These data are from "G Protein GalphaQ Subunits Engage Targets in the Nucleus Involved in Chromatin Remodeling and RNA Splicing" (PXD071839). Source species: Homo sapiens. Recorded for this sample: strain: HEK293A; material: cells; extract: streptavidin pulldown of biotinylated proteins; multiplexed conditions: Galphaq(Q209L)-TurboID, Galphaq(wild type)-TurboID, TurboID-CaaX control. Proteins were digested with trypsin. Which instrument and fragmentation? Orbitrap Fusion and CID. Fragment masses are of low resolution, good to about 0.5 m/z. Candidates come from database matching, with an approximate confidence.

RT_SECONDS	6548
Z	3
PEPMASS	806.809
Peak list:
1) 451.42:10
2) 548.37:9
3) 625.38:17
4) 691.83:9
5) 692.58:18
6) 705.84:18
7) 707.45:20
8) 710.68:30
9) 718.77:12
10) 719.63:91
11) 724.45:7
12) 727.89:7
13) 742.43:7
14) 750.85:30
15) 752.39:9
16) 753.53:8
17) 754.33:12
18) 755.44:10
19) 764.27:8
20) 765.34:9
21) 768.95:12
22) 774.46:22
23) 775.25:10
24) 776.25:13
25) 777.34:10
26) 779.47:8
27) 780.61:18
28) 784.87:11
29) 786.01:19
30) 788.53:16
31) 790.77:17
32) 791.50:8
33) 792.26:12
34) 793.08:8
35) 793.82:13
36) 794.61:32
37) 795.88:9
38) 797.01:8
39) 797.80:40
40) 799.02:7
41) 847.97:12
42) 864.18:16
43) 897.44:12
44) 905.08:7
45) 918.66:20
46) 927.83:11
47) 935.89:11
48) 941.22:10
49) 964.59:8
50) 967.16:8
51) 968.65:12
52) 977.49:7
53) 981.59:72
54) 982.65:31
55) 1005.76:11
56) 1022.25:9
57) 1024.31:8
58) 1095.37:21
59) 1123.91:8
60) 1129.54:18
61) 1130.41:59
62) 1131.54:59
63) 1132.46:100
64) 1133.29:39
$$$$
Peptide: (+304.21)-C(+57.02)LNLISK(+304.21)PC(+57.02)VSSK(+304.21) (0.99)
PTMs: a TMTpro tag on the N-terminus, carbamidomethylation on C1, a TMTpro tag on K7, carbamidomethylation on C9 and a TMTpro tag on K13
Calculated mass: 2417.3956 Da
Share of listed intensity explained: 33%
Bonds covered: 8 of 12
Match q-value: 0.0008
From protein: Differentially expressed in FDCP 8 homolog (DEF8, Q6ZN54)
Measured neutral mass: 2417.405 Da
Fragment ions: 451.42 is y1, 625.38 is y3, 692.58 is b3, 707.45 is y7++ or y4-NH3, 710.68 is b7-H2O++, 719.63 is b7++, 724.45 is y4, 788.53 is b4-NH3, 847.97 is b9++, 864.18 is y10++, 897.44 is b10++, 918.66 is b5, 941.22 is b11++, 964.59 is y6-NH3, 981.59 is y6, 982.65 is y6 iso1, 1005.76 is b6